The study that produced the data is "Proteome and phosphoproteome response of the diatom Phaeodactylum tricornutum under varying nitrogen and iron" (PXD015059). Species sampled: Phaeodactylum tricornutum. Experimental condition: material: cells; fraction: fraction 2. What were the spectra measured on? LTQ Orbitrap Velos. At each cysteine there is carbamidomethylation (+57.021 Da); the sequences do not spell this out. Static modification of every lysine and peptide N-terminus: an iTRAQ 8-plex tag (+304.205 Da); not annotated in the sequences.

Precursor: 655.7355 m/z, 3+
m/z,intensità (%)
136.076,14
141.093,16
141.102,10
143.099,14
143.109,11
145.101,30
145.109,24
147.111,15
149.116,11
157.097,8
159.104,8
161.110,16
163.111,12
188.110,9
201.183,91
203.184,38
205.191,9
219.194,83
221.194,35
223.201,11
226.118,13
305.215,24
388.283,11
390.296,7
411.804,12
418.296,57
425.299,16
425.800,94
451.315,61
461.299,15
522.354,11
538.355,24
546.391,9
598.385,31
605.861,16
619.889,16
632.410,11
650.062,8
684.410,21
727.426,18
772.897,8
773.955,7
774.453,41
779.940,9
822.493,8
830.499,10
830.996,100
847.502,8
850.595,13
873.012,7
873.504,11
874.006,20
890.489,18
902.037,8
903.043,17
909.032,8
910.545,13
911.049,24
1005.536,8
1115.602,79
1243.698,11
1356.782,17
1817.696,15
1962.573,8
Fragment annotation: 136.076 = imm Y, 305.215 = cleaved tag, 390.296 = a1, 418.296 = b1, 425.800 = b2 2+, 451.315 = y1, 538.355 = b4 2+, 598.385 = y2, 619.889 = b5 2+, 650.062 = p-NH3 3+, 684.410 = b6 2+, 727.426 = y3, 774.453 = y7 2+, 850.595 = b2, 890.489 = y4, 1115.602 = y6
Candidate sequences:
1) IKPQYEFK | 99%
Modified residues: only the fixed ones
Calculated mass: 1964.1863 Da
Precursor error: -0.8 ppm
Bond coverage: 6 of 7
Precursor neutral mass: 1964.185 Da